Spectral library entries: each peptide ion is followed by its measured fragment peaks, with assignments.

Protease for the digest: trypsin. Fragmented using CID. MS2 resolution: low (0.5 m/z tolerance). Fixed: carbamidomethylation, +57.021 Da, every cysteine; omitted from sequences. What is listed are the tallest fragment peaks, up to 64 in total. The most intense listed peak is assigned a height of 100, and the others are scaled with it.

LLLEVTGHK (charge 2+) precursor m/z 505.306
[
199.14 : 38 = a2
200.08 : 6
217.09 : 9
227.16 : 46 = b2
243.09 : 7
245.10 : 14
272.07 : 6
283.05 : 6
295.27 : 6
303.21 : 9
340.08 : 11 = b3
341.19 : 15 = y3
356.14 : 6
366.35 : 6
391.38 : 9
392.36 : 92 = y7(2+)
413.88 : 7
420.25 : 60
442.16 : 22 = y4
443.25 : 11
447.98 : 7
448.75 : 23 = y8(2+)
449.80 : 6
455.20 : 6
460.14 : 9
469.18 : 13 = b4
470.23 : 8
471.19 : 6
473.41 : 6
479.13 : 5
487.32 : 28
488.05 : 23
488.91 : 35
490.01 : 20
493.58 : 7
494.45 : 5
495.99 : 66 = p-18(2+)
496.93 : 54
497.82 : 14
499.03 : 8
523.15 : 6 = y5-18
524.13 : 5
541.27 : 27 = y5
542.27 : 9 = y5 13C
618.13 : 7
652.21 : 10
654.85 : 8
655.87 : 5
670.25 : 35 = y6
671.18 : 17 = y6 13C
672.25 : 5
698.87 : 5
708.25 : 13
709.17 : 9
710.22 : 8
731.22 : 5
765.32 : 41
766.27 : 24
767.25 : 8
783.36 : 100 = y7
784.34 : 50 = y7 13C
785.36 : 13
863.32 : 9 = b8
864.29 : 12
]
Estimated probability: 99%

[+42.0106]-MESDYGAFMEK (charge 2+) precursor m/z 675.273
[
407.06 : 41 = y3
487.09 : 17 = b4-18
504.94 : 30 = b4
509.94 : 20
544.35 : 17
554.12 : 56 = y4
555.30 : 22 = y4 13C
561.69 : 23
568.91 : 74
580.24 : 19
588.88 : 88 = y10(2+)
593.26 : 18
594.36 : 20
599.07 : 19
602.92 : 25
603.82 : 18
604.59 : 22
620.17 : 25
623.13 : 22
626.33 : 29
628.69 : 19
631.28 : 19
640.18 : 21
644.70 : 20
646.15 : 20
648.48 : 22
654.31 : 22
655.48 : 22
656.96 : 100
657.88 : 75
658.79 : 39
660.51 : 26
663.21 : 19
663.95 : 45
665.91 : 87 = p-18(2+)
666.80 : 54
682.27 : 29 = y6
683.27 : 25
713.71 : 21
725.19 : 30 = b6
763.24 : 25
774.18 : 18
777.22 : 24
787.20 : 20
790.30 : 20
791.52 : 25
793.16 : 21
794.12 : 18
796.17 : 55 = b7
797.25 : 21 = b7 13C
807.05 : 21
822.51 : 17
834.12 : 22
835.31 : 17
845.19 : 32 = y7
846.15 : 29
848.44 : 20
874.44 : 21
880.67 : 17
943.22 : 31 = b8
944.22 : 24 = b8 13C
1018.36 : 18
1047.33 : 25 = y9
1203.44 : 17 = b10
]
Estimated probability: 99%

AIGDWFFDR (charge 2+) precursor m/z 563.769
[
185.17 : 18 = b2
201.03 : 15
229.13 : 10
247.11 : 7
289.95 : 11 = y2
357.06 : 16 = b4
385.41 : 12
437.15 : 21 = y3
458.14 : 10
486.05 : 9
487.27 : 9
488.36 : 17
495.39 : 9
500.34 : 11
506.39 : 23
507.23 : 7
518.40 : 7
528.23 : 10 = y8(2+)
532.02 : 7
543.24 : 34 = b5
544.22 : 10 = b5 13C
545.29 : 17
546.27 : 31
547.26 : 22
549.02 : 13
550.09 : 10
551.44 : 9
552.21 : 10
552.99 : 11
554.50 : 42 = p-18(2+)
555.40 : 36
556.56 : 15
557.70 : 8
584.15 : 24 = y4
585.22 : 10 = y4 13C
616.24 : 14
630.35 : 13
651.12 : 10
674.41 : 7
677.17 : 8
677.93 : 8
679.22 : 8
680.06 : 9
680.93 : 16
681.91 : 11
690.20 : 11 = b6
691.18 : 12
700.63 : 9
702.48 : 13
714.00 : 10
715.15 : 14
723.90 : 9
728.33 : 9
730.42 : 100
731.45 : 43
759.25 : 16
770.26 : 21 = y5
771.40 : 15
772.96 : 8
780.36 : 8
885.32 : 10 = y6
942.24 : 96 = y7
943.29 : 53 = y7 13C
944.29 : 19
]
Estimated probability: 99%